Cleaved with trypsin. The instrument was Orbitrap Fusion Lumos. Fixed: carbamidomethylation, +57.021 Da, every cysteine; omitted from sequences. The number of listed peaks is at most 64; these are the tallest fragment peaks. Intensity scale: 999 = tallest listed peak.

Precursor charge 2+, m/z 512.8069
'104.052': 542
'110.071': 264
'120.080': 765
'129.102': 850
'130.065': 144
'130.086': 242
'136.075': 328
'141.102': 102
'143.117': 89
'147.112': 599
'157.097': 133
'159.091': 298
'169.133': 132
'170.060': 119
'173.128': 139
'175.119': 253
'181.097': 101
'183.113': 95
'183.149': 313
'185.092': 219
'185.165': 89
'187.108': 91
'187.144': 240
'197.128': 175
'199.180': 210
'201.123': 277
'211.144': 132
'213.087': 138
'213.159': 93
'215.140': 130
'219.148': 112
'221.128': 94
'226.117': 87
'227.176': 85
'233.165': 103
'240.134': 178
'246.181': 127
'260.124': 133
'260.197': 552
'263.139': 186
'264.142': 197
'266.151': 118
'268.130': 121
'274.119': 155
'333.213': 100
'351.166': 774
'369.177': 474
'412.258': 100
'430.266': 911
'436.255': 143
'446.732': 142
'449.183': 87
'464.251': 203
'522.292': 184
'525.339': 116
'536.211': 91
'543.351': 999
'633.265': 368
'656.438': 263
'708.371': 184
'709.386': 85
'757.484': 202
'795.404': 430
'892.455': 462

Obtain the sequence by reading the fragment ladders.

Precursor m/z = 512.8069, charge = 2+, neutral mass = 1023.599 Da.

Start at 19.018 (water plus a proton) and follow the y series from the C-terminus:
y1 147.112: +128.094 = K
y2 246.181: +99.069 = V
y3 333.213: +87.032 = S
y4 430.266: +97.053 = P
y5 543.351: +113.085 = L/I
y6 656.438: +113.087 = L/I
y7 757.484: +101.046 = T
Last y ion to MH+: 267.12 = a stretch of undetermined residues

Here is the b series, read from the N-terminus and starting from a proton (1.007):
b? 268.130: +267.123 = a stretch of undetermined residues
b? 369.177: +101.047 = T

From these steps alone: <267.123>TLLPSVK. L stands for leucine or isoleucine, which have the same mass.

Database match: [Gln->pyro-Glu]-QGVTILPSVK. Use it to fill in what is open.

The gap of 267.123 is [Gln->pyro-Glu]-QGV, calculated 267.122.
Total: 1023.596 Da calculated, 1023.599 Da from the precursor.

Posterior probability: 99%
What each peak is: 543.35 -> y5 | 430.27 -> y4 | 129.10 -> y1-H2O | 351.17 -> b4-H2O | 147.11 -> y1 | 369.18 -> b4 | 656.44 -> y6 | 130.09 -> y1-NH3 | 464.25 -> b5-H2O | 757.48 -> y7 | 240.13 -> a3 | 246.18 -> y2 | 268.13 -> b3 | 525.34 -> y5-H2O | 333.21 -> y3 | 412.26 -> y4-H2O